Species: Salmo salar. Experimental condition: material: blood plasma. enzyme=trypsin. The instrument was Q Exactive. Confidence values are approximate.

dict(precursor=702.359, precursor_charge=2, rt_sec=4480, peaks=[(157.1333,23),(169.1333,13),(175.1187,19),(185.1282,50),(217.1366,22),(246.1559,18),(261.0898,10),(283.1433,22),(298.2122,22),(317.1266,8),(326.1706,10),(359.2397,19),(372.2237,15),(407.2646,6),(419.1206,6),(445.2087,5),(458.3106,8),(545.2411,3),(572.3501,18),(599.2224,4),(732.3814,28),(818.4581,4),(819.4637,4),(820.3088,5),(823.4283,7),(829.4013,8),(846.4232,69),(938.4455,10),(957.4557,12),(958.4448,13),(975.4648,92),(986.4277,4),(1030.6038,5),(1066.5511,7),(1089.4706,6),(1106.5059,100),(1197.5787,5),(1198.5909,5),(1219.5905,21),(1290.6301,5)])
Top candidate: LAIMENC[+57.0215]NVLAR
Confidence: 0.99
Other possibilities: nothing close
Molecular formula: C58H102N18O18S2
Calculated monoisotopic mass: 1402.7061 Da
Share of listed intensity explained: 77%
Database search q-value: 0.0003
Precursor neutral mass: 1402.703 Da
Stretches of unproven order: none
Assignments: y9 1106.51, y8 975.46, y7 846.42, b2 185.13, y6 732.38, a2 157.13, b3 298.21, y10 1219.59, y3 359.24, y1 175.12, y5 572.35, y2 246.16, y8-NH3 958.44, y8-H2O 957.46, ME internal 261.09, y7-NH3 829.40, y4 458.31, y9-NH3 1089.47, y11 1290.63, AIME internal 445.21, y9-NH3^2 545.24